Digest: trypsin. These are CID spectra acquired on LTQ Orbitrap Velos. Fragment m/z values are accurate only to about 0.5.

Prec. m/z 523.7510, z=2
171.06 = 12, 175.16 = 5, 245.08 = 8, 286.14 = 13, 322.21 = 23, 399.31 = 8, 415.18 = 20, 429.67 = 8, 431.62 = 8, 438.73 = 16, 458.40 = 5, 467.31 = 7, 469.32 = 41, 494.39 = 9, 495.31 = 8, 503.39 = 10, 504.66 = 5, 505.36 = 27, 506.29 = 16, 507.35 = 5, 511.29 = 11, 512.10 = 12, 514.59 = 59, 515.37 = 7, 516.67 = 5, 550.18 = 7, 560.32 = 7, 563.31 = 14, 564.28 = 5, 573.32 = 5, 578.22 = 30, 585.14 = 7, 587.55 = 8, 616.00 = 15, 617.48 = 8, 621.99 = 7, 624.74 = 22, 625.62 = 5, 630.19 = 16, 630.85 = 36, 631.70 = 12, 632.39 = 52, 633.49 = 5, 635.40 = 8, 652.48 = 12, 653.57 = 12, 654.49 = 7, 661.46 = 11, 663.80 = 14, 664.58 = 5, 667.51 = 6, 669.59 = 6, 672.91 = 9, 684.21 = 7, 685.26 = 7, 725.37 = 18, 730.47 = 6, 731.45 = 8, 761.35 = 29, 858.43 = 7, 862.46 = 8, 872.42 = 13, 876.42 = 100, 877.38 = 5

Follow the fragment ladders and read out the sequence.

A precursor at m/z 523.7510 with charge 2+ means a neutral mass of 1045.487 Da.

Reading the y ions from the C-terminus, with water plus a proton (19.018) as the start:
y1 175.16: +156.14 = R
y2 322.21: +147.05 = F
y3 469.32: +147.11 = F
y4 632.39: +163.07 = Y
y5 761.35: +128.96 = E
y6 876.42: +115.07 = D
Subtracting the last y ion from MH+: 170.07 = a gap consistent with A + V, or G + L/I

b-ion ladder, read starting at the N-terminus, from a single proton (1.007):
b2 171.06: +170.05 = a gap consistent with A + V, or G + L/I
b3 286.14: +115.08 = D
b4 415.18: +129.04 = E
b5 578.22: +163.04 = Y
b6 725.37: +147.15 = F
b7 872.42: +147.05 = F
(MH+ - H2O) less the final b ion: 156.06 = R

From these steps alone: [170.05]DEYFFR.

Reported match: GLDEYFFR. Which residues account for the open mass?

The gap of 170.05 is GL, calculated 170.106.
Whole peptide: calculated 1045.487 Da, measured 1045.487.

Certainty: 99%
Fragment assignments:
* 171.06 = b2
* 175.16 = y1
* 286.14 = b3
* 322.21 = y2
* 415.18 = b4
* 438.73 = y6^2
* 469.32 = y3
* 514.59 = p-H2O^2
* 560.32 = b5-H2O
* 578.22 = b5
* 632.39 = y4
* 633.49 = y4 13C
* 725.37 = b6
* 761.35 = y5
* 858.43 = y6-H2O
* 872.42 = b7
* 876.42 = y6
* 877.38 = y6 13C